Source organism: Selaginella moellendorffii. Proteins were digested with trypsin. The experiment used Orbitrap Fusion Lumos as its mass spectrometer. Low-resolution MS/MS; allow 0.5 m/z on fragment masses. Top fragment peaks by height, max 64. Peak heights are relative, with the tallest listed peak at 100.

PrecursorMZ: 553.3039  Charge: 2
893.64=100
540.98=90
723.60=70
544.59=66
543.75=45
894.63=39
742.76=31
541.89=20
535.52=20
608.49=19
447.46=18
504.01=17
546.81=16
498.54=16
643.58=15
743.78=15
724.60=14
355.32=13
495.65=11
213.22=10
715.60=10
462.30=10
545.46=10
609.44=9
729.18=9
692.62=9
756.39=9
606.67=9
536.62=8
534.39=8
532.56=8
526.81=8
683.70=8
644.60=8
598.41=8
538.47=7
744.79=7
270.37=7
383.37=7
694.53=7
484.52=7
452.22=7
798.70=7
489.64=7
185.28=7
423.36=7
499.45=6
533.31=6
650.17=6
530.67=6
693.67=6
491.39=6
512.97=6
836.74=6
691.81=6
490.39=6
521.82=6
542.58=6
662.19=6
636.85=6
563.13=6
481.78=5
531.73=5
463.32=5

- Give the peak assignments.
  423.36: y_3
608.49: y_5
723.60: y_6
836.74: y_7
893.64: y_8
447.46: y_8²⁺
504.01: y_9²⁺
213.22: b_2
270.37: b_3
383.37: b_4
498.54: b_5
683.70: b_7
534.39: y_4-NH3
185.28: a_2
355.32: a_4
544.59: p-H2O²⁺
499.45: b_5+i
609.44: y_5+i
724.60: y_6+i
894.63: y_8+i

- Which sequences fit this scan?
  VLGLDGQFTR [99%]

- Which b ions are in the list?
  b2, b3, b4, b5 and b7.

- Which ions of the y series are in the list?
  y3, y5, y6, y7, y8 and y9.

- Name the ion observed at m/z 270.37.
  The identity of the m/z 270.37 peak is b_3: the first 3 residues (VLG), charge 1+.